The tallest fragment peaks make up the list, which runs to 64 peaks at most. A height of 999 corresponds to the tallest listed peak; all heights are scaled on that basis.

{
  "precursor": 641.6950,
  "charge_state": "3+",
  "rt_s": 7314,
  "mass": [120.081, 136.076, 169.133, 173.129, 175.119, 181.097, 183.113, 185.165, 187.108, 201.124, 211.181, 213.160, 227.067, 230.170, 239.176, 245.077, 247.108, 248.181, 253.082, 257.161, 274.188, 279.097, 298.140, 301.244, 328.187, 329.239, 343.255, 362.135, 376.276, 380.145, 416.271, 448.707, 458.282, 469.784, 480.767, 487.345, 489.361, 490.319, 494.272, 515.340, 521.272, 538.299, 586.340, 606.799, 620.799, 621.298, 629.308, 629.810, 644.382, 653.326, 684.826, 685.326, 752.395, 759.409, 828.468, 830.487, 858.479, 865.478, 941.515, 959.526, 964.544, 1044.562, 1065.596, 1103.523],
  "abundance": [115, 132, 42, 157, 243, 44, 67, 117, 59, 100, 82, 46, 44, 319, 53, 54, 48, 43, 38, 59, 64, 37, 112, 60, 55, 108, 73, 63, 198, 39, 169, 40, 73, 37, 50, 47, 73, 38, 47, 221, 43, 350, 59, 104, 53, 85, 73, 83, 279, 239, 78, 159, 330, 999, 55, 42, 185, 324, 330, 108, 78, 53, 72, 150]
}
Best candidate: [TMT6plex]-VSVEDVTVLVDYTVR (very high)
Chemical formula: C83[13C]4H144N19[15N]O28
Calculated mass: 1922.0563 Da
Cleavages seen: 13 of 14
Protein match: Receptor-type tyrosine-protein phosphatase alpha (Ptpra, P18052)
Position in protein: 394-408
Residues whose order the peaks leave open: Y12-T13
Ion assignments: 759.409 [b5] | 538.299 [y4] | 752.395 [y6] | 941.515 [b7-H2O] | 865.478 [y7] | 230.170 [intact tag] | 644.382 [b4] | 175.119 [y1] | 653.326 [y5] | 515.340 [b3] | 858.479 [b6] | 416.271 [b2] | 173.129 [internal VT-CO] | 136.076 [immonium Y] | 185.165 [internal VL-CO] | 959.526 [b7] | 329.239 [b1] | 201.124 [internal VT] | 964.544 [y8] | 1065.596 [y9] | 183.113 [internal VT-H2O] | 274.188 [y2] | 362.135 [internal DYT-H2O] | 301.244 [a1] | 187.108 [internal SV] | 257.161 [y2-NH3] | 328.187 [internal LVD] | 245.077 [internal ED] | 487.345 [a3] | 213.160 [internal VL] | 227.067 [internal ED-H2O] | 521.272 [y4-NH3] | 830.487 [a6] | 380.145 [internal DYT] | 279.097 [internal DY]

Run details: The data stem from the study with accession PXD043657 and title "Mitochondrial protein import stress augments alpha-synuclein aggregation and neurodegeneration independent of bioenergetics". This one is from Mus musculus. Recorded for this sample: material: spinal cord, Triton X-100 insoluble fraction; extract: 0.5% Triton X-100 insoluble fraction. Digestion enzyme: trypsin. Acquisition was done on Orbitrap Fusion Lumos.